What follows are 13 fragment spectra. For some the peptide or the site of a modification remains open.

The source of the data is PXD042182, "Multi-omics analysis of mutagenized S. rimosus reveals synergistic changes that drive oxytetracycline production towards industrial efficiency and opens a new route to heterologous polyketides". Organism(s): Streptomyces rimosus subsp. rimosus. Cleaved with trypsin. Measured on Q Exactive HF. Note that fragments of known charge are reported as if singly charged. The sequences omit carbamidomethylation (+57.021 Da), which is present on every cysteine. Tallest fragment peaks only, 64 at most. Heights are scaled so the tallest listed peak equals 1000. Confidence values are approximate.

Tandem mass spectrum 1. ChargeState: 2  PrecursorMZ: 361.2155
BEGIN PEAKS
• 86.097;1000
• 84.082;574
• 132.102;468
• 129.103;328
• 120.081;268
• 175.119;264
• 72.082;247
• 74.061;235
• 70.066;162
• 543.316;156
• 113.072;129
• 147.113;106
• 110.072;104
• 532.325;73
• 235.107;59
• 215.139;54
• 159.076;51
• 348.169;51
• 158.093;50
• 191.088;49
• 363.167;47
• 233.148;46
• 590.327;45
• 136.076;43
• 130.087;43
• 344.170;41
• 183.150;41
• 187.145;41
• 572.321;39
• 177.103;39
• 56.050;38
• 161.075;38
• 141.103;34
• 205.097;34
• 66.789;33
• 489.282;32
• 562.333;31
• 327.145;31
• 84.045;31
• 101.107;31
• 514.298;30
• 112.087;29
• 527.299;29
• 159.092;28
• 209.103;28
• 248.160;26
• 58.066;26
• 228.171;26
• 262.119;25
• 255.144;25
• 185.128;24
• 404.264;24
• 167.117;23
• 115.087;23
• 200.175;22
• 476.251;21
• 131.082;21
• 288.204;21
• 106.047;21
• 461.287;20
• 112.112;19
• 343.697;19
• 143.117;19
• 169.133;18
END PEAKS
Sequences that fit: unidentified

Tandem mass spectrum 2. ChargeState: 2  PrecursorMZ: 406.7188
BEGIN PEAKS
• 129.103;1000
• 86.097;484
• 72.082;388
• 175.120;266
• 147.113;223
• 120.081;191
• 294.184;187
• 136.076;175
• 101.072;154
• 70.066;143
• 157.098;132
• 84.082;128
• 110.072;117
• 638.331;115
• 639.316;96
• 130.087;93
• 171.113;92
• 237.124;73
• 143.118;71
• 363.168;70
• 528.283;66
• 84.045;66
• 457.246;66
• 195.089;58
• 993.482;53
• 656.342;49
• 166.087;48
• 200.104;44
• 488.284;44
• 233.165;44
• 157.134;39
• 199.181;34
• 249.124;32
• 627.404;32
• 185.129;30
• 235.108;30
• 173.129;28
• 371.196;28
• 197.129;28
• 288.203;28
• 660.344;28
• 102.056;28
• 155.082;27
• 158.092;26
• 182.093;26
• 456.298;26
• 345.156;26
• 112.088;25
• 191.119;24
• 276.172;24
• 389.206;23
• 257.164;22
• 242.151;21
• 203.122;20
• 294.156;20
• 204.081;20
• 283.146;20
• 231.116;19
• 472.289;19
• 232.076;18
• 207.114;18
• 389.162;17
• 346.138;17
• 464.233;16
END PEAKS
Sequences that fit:
  GVQAYFK [high]
Peak annotations: {"129.10": "a(2)", "72.08": "imm V", "147.11": "y(1)", "120.08": "imm F", "294.18": "y(2)", "136.08": "imm Y", "101.07": "imm Q", "157.10": "b(2)", "84.08": "imm K-NH3", "639.32": "y(5)-NH3", "130.09": "y(1)-NH3", "363.17": "QAY internal", "528.28": "y(4)", "84.05": "imm Q-NH3", "457.25": "y(3)", "656.34": "y(5)", "200.10": "QA internal", "235.11": "AY internal", "276.17": "y(2)-H2O", "257.16": "a(3)", "207.11": "AY-CO internal"}

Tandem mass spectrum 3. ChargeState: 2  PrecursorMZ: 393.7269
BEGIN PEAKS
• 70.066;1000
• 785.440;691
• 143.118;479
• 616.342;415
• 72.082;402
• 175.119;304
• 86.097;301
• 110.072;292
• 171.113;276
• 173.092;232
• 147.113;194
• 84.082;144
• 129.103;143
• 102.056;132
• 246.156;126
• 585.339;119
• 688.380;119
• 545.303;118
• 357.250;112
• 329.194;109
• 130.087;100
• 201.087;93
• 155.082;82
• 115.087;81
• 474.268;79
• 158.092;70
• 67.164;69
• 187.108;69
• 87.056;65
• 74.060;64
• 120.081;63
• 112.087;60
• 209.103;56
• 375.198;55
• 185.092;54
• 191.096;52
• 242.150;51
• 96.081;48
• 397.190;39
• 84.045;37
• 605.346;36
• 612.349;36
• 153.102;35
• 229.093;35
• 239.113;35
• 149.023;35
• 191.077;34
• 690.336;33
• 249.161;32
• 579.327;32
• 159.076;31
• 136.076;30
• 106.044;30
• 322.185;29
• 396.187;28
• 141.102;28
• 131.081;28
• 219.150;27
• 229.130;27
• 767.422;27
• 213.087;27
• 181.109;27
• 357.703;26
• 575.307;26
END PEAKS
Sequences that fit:
  AVAAVEAR [high]
Peak annotations: {"143.12": "a(2)", "616.34": "y(6)", "72.08": "imm V", "175.12": "y(1)", "171.11": "b(2)", "102.06": "imm E", "246.16": "y(2)", "545.30": "y(5)", "474.27": "y(4)", "158.09": "y(1)-NH3", "112.09": "imm R-NH3", "375.20": "y(3)", "242.15": "b(3)", "84.05": "imm E-H2O", "153.10": "b(2)-H2O", "229.13": "y(2)-NH3"}

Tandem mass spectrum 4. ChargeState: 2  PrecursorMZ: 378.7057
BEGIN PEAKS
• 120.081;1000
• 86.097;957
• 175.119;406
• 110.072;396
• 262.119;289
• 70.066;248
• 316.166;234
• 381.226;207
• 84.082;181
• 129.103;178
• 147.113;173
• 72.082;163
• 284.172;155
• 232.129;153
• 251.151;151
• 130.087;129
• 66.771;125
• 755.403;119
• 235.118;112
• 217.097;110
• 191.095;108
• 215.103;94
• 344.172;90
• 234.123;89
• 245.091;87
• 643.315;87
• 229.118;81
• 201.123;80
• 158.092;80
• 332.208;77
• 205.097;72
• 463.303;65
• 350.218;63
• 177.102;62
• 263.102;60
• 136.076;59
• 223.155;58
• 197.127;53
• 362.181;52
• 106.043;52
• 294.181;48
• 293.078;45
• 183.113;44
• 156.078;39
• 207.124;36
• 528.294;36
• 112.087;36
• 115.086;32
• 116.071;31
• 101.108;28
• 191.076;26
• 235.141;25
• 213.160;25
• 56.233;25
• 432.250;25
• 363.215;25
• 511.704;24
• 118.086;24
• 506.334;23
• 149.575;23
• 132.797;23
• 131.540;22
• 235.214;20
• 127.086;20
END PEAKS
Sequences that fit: unidentified

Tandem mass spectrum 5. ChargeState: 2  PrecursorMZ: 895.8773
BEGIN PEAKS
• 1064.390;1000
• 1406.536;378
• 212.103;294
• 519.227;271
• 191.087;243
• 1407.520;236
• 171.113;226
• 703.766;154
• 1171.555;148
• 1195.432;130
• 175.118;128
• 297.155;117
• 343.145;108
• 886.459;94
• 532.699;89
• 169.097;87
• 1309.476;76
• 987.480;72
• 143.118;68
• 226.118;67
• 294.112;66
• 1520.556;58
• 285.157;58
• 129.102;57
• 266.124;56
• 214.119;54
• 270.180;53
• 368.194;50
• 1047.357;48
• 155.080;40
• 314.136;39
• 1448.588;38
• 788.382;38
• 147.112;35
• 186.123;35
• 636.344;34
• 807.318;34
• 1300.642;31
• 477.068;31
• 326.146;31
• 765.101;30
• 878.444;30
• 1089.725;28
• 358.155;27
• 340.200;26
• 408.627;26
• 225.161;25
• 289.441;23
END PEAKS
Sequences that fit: no confident match

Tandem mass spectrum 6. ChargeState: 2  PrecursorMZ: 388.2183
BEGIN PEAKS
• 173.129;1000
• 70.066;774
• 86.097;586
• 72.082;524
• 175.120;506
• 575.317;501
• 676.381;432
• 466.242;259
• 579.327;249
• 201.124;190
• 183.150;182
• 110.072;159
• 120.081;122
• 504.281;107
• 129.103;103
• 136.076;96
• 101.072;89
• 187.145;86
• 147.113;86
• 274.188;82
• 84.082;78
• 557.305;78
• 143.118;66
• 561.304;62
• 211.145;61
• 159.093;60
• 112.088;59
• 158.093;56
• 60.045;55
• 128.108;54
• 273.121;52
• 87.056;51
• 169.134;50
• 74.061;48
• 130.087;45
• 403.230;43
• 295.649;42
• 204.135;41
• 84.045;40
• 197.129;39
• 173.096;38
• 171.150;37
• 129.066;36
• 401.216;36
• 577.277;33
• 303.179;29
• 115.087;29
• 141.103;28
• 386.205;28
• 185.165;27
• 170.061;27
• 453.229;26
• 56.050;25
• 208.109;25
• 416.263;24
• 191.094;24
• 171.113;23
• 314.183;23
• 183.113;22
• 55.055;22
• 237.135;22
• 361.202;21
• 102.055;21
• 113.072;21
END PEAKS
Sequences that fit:
  SIATLDR [moderate]
Peak annotations: {"173.13": "a(2)", "86.10": "imm L/I", "175.12": "y(1)", "575.32": "y(5)", "201.12": "b(2)", "504.28": "y(4)", "557.31": "y(5)-H2O", "112.09": "imm R-NH3", "158.09": "y(1)-NH3", "60.05": "a(1)", "273.12": "y(2)-NH3", "74.06": "imm T", "403.23": "y(3)", "386.21": "y(3)-NH3", "183.11": "b(2)-H2O"}

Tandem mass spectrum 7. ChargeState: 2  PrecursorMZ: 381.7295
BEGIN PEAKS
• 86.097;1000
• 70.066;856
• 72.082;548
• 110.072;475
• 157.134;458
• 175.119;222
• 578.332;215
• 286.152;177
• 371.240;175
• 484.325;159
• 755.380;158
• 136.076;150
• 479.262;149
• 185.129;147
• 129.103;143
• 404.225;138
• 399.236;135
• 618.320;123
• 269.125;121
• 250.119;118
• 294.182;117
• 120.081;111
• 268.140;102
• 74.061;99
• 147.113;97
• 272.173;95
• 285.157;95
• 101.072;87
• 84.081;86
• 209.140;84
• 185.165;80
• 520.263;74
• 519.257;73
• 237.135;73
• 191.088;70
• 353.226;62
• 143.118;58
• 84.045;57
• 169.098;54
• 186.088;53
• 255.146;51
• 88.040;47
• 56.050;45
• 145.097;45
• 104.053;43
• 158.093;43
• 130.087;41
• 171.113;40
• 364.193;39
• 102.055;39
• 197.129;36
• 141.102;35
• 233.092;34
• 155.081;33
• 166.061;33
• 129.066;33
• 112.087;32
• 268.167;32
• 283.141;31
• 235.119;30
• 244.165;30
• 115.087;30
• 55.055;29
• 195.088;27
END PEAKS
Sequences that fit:
  ALVGQFK [low]
Peak annotations: {"86.10": "imm L/I", "72.08": "imm V", "157.13": "a(2)", "578.33": "y(5)", "479.26": "y(4)", "185.13": "b(2)", "129.10": "y(1)-H2O", "294.18": "y(2)", "120.08": "imm F", "147.11": "y(1)", "285.16": "VGQ internal", "101.07": "imm Q", "84.08": "imm K-NH3", "84.05": "imm Q-NH3", "130.09": "y(1)-NH3"}

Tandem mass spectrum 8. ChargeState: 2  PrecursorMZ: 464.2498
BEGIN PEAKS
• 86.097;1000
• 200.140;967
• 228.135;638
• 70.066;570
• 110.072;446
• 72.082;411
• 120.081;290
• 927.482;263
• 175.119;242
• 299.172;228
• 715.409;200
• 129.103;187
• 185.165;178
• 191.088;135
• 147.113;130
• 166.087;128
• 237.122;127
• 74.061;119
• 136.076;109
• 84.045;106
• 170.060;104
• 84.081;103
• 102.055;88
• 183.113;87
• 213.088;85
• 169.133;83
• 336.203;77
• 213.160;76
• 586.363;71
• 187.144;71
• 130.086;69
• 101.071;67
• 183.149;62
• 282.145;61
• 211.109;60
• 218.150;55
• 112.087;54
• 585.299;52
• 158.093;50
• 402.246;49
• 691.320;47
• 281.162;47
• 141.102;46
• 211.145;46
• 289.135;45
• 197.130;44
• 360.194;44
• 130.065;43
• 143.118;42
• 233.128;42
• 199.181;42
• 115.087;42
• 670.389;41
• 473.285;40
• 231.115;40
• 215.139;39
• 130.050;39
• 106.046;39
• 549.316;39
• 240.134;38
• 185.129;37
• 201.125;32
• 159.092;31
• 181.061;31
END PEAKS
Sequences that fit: not identified

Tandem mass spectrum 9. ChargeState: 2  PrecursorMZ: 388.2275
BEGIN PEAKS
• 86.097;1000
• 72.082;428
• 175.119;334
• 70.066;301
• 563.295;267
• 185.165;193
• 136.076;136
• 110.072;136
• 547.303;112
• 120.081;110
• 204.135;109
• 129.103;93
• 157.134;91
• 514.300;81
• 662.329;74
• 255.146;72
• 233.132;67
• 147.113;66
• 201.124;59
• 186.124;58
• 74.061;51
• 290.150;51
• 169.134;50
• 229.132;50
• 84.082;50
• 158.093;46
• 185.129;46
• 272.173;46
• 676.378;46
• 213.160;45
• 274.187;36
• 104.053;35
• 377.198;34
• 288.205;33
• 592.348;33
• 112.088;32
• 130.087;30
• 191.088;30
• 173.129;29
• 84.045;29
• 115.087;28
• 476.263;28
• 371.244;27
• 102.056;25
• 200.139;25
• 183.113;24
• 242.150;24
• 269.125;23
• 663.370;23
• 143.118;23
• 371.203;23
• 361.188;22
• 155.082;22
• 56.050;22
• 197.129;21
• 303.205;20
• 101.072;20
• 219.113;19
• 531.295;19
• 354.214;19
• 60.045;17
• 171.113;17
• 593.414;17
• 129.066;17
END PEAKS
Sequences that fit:
  VLSGFPR [moderate]
Peak annotations: {"86.10": "imm L/I", "72.08": "imm V", "175.12": "y(1)", "70.07": "imm P", "563.30": "y(5)", "185.17": "a(2)", "120.08": "imm F", "255.15": "y(2)-NH3", "201.12": "LS internal", "158.09": "y(1)-NH3", "272.17": "y(2)", "676.38": "y(6)", "213.16": "b(2)", "112.09": "imm R-NH3", "173.13": "LS-CO internal", "476.26": "y(4)", "183.11": "LS-H2O internal", "60.05": "imm S"}

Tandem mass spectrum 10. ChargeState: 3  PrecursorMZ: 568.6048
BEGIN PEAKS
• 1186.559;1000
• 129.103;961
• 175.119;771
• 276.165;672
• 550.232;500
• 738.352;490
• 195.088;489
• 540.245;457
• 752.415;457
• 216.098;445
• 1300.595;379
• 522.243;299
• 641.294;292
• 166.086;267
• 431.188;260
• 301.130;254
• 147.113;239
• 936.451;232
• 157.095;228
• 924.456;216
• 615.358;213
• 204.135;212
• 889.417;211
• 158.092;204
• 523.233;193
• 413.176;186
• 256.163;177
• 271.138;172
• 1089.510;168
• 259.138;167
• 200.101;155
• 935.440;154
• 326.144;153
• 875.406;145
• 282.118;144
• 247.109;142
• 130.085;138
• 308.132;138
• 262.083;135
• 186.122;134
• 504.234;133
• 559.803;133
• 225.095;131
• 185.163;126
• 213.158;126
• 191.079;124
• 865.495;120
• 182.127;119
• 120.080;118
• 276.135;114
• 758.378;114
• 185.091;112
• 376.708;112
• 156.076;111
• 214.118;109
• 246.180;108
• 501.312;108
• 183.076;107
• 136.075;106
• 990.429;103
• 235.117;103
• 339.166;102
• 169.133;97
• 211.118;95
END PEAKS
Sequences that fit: not identified

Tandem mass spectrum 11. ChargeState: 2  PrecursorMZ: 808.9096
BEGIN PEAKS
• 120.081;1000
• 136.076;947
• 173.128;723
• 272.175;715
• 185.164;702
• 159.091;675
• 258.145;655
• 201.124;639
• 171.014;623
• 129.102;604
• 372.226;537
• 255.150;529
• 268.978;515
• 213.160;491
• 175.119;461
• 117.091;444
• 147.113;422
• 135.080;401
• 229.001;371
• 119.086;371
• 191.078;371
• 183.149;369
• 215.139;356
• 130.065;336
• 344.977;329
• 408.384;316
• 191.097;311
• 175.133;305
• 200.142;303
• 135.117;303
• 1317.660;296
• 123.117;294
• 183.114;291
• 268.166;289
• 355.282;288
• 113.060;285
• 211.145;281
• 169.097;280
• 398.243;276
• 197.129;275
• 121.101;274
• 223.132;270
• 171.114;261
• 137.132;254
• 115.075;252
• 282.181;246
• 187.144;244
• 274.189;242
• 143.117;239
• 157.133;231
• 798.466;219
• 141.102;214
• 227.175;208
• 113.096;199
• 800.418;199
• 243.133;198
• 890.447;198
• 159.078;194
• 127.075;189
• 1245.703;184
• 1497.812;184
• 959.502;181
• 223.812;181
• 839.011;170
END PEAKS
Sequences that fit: unidentified

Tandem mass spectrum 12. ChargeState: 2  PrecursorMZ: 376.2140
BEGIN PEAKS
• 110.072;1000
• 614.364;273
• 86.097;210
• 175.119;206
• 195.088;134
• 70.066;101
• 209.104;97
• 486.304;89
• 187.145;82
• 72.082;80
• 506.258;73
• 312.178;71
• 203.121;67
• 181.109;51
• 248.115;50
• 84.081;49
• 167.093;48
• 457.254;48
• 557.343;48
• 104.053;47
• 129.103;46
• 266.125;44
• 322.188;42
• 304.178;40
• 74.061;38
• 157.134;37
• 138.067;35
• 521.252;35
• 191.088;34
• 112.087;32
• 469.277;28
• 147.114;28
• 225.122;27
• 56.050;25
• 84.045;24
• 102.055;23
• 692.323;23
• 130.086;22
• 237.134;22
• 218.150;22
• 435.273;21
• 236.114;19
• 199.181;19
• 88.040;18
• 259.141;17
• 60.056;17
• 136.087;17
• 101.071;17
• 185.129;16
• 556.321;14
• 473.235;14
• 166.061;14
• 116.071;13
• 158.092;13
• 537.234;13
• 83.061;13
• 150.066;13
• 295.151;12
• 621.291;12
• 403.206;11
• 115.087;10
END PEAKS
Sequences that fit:
  HGAPLTR [low]
Peak annotations: {"110.07": "imm H", "614.36": "y(6)", "86.10": "imm L/I", "175.12": "y(1)", "195.09": "b(2)", "70.07": "imm P", "486.30": "y(4)", "248.12": "b(3)-H2O", "167.09": "a(2)", "557.34": "y(5)", "266.13": "b(3)", "74.06": "imm T", "112.09": "imm R-NH3", "469.28": "y(4)-NH3", "259.14": "y(2)-NH3", "158.09": "y(1)-NH3"}

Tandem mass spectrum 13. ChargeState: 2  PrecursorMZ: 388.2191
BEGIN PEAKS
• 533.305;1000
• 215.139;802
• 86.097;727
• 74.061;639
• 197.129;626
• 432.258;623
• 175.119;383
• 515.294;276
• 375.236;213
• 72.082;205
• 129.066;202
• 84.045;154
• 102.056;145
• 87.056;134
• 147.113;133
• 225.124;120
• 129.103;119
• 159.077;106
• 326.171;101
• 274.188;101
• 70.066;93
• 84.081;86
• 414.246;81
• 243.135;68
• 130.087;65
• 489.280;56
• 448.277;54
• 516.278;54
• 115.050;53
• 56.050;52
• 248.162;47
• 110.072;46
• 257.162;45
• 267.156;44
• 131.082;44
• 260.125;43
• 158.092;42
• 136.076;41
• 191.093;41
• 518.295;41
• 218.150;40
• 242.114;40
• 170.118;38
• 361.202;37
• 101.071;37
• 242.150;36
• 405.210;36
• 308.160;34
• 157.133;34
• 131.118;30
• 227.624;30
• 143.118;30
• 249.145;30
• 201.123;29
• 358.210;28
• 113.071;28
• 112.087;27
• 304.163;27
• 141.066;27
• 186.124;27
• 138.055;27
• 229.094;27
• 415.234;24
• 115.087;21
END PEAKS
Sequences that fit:
  EITGTVR [high]
Peak annotations: {"533.31": "y(5)", "215.14": "a(2)", "86.10": "imm L/I", "74.06": "imm T", "432.26": "y(4)", "175.12": "y(1)", "515.29": "y(5)-H2O", "375.24": "y(3)", "72.08": "imm V", "84.05": "imm E-H2O", "102.06": "a(1)", "225.12": "b(2)-H2O", "159.08": "TG internal", "326.17": "b(3)-H2O", "274.19": "y(2)", "414.25": "y(4)-H2O", "243.14": "b(2)", "516.28": "y(5)-NH3", "257.16": "y(2)-NH3", "267.16": "y(5)(2+)", "131.08": "TG-CO internal", "260.13": "TGT internal", "158.09": "y(1)-NH3", "242.11": "TGT-H2O internal", "201.12": "TV internal", "358.21": "y(3)-NH3", "112.09": "imm R-NH3", "141.07": "TG-H2O internal", "415.23": "y(4)-NH3"}